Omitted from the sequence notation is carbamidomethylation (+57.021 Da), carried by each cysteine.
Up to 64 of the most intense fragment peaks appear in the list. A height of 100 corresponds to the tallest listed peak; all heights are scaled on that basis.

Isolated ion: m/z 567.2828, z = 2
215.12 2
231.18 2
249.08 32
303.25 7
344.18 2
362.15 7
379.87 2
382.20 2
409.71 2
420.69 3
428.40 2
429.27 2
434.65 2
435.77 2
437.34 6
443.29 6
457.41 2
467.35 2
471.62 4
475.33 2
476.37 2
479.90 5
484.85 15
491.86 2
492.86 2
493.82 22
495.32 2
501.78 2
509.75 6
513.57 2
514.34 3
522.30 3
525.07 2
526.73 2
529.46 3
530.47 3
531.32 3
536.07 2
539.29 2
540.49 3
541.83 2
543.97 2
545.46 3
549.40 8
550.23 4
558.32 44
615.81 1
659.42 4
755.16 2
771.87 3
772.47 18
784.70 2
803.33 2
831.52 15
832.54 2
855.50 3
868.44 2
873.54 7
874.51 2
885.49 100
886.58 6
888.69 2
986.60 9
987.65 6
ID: MNRQELITE
Conf.: very strong, 99%
PTMs: none
Chemical formula: C46H80N14O17S
Explained intensity: 65%
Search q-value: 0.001
Termini: one end was not made by the enzyme
Order not fixed by the main ion series: M1-N2, R3-Q4
Ion assignments:
| m/z | ion |
|---|---|
| 249.08 | y2 |
| 362.15 | y3 |
| 475.33 | y4 |
| 888.69 | y7 |
| 530.47 | b4 |
| 659.42 | b5 |
| 772.47 | b6 |
| 885.49 | b7 |
| 986.60 | b8 |
| 493.82 | b8^2 |
| 231.18 | y2-H2O |
| 868.44 | b7-NH3 |
| 484.85 | b8-H2O^2 |
| 558.32 | precursor-H2O^2 |
| 886.58 | b7+i |
| 987.65 | b8+i |

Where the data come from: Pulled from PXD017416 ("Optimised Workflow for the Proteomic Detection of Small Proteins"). Sample: Bacillus subtilis subsp. subtilis str. 168. Conditions of this sample: strain: 168 trp+; material: cells (intracellular proteins); extract: Lys-C digest; method: LTQ Orbitrap Elite, CID. Fragmentation: CID. Expect fragment mass errors of up to 0.5 m/z.